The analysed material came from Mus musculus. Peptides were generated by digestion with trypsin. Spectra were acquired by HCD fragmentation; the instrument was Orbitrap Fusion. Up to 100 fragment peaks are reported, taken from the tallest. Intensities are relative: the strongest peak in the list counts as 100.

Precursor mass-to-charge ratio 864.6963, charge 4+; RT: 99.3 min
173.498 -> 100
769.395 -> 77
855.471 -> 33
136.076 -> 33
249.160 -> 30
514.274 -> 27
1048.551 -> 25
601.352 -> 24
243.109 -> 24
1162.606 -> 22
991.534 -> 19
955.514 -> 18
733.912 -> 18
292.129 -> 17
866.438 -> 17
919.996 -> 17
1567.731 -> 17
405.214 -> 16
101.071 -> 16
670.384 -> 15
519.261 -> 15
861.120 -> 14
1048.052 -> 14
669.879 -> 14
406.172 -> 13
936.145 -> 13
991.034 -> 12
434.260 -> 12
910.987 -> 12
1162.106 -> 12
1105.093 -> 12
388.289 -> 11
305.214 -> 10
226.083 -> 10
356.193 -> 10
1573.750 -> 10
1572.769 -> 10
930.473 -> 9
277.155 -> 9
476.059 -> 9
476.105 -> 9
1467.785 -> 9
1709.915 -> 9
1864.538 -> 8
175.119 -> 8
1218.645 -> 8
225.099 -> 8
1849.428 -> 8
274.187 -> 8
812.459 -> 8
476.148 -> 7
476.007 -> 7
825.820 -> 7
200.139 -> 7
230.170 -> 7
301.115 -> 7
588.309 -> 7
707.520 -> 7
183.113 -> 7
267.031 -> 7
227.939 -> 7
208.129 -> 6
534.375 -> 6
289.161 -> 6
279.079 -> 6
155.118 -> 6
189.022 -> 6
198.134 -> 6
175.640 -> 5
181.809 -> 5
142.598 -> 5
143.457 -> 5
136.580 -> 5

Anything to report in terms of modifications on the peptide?
Yes, the peptide has a TMTpro tag on K22.

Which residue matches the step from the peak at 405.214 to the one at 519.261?
Observed 114.047, residue mass 114.043, matched to asparagine (N).

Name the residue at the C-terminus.
Arginine (R).

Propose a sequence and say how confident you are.
  IYQNIQDGSLDLDAAESGVQHK[TMTpro]PSAPQGGR (almost certain)

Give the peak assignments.
y1 = 175.119; y3 = 289.161; y5 = 514.274; y8 = 769.395; y9^2 = 601.352; y10^2 = 669.879; y11^2 = 733.912; y14^2 = 855.471; y15^2 = 919.996; y16^2 = 955.514; y17^2 = 991.034; y18^2 = 1048.551; y19^2 = 1105.093; y20^2 = 1162.606; y23^3 = 861.120; b2 = 277.155; b3 = 405.214; b4 = 519.261; y15-H2O^2 = 910.987; a2 = 249.160; QN internal = 243.109; YQ internal = 292.129; QDG internal = 301.115; QNI internal = 356.193; YQN internal = 406.172; imm(Q) = 101.071; imm(Y) = 136.076; tag ion = 305.214; y10^2 13C = 670.384; y17^2 13C = 991.534